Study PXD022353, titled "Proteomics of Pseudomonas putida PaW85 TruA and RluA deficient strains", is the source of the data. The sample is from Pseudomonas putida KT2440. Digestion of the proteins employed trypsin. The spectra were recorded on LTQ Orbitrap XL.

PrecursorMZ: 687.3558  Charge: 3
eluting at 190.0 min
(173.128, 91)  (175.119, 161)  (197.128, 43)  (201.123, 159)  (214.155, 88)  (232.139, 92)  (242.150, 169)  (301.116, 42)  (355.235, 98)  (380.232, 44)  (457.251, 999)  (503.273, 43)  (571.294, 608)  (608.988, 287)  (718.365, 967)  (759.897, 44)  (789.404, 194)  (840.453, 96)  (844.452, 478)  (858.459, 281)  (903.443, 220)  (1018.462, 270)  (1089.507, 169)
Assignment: QLISISTDIADNAFNPQGR [90%]
Mods: none
Error: +5.9 ppm
Explained intensity: 83%
Bond coverage: 12 of 18
Source protein: Replicative DNA helicase (dnaB, Q88DF2)
Organism: Pseudomonas putida
Measured neutral mass: 2059.046 Da
Fragment matches: 173.128 [IS-28 internal], 175.119 [y1], 201.123 [IS internal], 214.155 [a2], 232.139 [y2], 242.150 [b2], 301.116 [ADN internal], 355.235 [b3], 457.251 [y4], 571.294 [y5], 718.365 [y6], 789.404 [y7], 840.453 [b8-18], 858.459 [b8], 903.443 [y8], 1018.462 [y9], 1089.507 [y10]